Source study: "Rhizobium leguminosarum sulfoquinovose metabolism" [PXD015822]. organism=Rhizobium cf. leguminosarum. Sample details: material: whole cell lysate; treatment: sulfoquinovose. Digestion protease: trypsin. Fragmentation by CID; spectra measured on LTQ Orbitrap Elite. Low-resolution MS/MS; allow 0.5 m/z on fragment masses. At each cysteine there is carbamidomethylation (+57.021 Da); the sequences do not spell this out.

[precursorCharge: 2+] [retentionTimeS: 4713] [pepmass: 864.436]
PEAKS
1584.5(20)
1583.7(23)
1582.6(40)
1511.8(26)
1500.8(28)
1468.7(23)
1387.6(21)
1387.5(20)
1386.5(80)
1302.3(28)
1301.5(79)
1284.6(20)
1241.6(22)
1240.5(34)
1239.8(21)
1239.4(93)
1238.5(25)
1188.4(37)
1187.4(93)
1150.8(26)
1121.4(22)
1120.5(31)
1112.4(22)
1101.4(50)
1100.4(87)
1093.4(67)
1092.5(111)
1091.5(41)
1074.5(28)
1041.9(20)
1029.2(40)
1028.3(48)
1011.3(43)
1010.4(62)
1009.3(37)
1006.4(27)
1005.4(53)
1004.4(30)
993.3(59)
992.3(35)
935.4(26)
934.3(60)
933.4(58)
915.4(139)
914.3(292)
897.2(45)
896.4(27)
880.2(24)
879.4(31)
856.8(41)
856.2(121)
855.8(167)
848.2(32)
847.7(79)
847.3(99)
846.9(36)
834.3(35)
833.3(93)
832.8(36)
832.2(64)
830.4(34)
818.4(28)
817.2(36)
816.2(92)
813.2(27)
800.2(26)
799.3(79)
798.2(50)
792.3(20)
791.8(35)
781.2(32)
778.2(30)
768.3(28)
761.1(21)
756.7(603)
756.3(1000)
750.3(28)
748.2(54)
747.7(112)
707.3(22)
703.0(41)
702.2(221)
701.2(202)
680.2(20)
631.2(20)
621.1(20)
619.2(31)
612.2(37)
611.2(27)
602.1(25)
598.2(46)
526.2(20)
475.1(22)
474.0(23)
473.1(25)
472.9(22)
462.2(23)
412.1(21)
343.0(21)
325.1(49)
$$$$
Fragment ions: y6 = 701.2 | y8 = 933.4 | y10 = 1091.5 | b8 = 896.4 | y10-NH3 = 1074.5 | b4-NH3 = 473.1 | b5-H2O = 619.2 | b6-NH3 = 707.3 | b8-NH3 = 879.4 | b9-NH3 = 1010.4 | a4 = 462.2 | b9-NH3 isotope = 1011.3
Call: QTLFFSATMPSEIQK
Reliability: 0.90
Modifications: none
Chemical formula: C78H122N18O24S
Calculated mass: 1726.8600 Da
Share of listed intensity explained: 9%
Bond coverage: 4 of 14
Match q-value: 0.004
Observed mass: 1726.857 Da